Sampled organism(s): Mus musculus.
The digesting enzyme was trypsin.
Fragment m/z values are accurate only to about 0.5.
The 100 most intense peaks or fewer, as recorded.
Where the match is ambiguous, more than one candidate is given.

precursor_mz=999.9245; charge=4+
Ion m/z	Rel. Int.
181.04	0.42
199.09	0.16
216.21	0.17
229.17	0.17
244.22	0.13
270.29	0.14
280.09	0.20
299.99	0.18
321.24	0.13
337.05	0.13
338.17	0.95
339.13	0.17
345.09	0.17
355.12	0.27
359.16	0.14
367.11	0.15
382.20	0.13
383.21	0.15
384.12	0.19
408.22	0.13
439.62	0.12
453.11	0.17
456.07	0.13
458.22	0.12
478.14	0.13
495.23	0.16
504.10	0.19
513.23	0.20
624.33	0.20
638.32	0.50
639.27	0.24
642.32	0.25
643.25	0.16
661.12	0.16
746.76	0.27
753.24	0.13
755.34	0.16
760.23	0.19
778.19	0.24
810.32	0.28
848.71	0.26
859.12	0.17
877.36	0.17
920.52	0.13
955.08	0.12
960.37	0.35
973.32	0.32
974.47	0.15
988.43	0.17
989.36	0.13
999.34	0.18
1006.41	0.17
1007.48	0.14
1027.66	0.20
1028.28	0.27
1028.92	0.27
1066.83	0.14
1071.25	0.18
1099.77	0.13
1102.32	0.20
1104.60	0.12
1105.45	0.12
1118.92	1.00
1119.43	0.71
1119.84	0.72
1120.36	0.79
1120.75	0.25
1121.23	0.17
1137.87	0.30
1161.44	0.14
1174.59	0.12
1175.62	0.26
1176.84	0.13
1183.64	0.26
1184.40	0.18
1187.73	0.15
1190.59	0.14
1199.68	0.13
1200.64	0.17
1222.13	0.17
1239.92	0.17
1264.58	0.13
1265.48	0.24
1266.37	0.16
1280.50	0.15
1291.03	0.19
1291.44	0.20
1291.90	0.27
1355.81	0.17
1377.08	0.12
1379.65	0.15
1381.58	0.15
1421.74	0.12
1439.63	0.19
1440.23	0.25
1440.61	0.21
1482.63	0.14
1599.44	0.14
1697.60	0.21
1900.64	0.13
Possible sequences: {"C[+57.0215]SETGGSVVELPTVSQEPSGPSDSETDC[+57.0215]MYGN[+0.9840]GKDYR": 0.90}
Mods: carbamidomethylation on C1, carbamidomethylation on C28 and deamidation on N32
Molecular formula: C162H250N44O68S3
Calculated mass: 3995.6619 Da
Precursor error: +1.7 ppm
Share of listed intensity explained: 32%
Protein match: Plasminogen (Plg, P20918)
Residues: 454-490
Stretches of unproven order: C1-T4, G5-V8, P12-V14, S15-Q16, P18-D27, C28-M29, G33-K34, Y36-R37
Peak assignments: 338.17 y2, 453.11 y3, 638.32 y5, 753.24 y6, 810.32 y7, 973.32 y8, 1264.58 y10, 1118.92 y20^2, 1183.64 y21^2, 1291.44 y23^2, 1439.63 y26^2, 960.37 y26^3, 478.14 b4, 778.19 b8, 877.36 b9, 1006.41 b10, 1119.43 b11, 760.23 b8-H2O, 988.43 b10-H2O, 920.52 b18-H2O^2, 639.27 y5 M+1, 974.47 y8 M+1, 989.36 b10-H2O M+1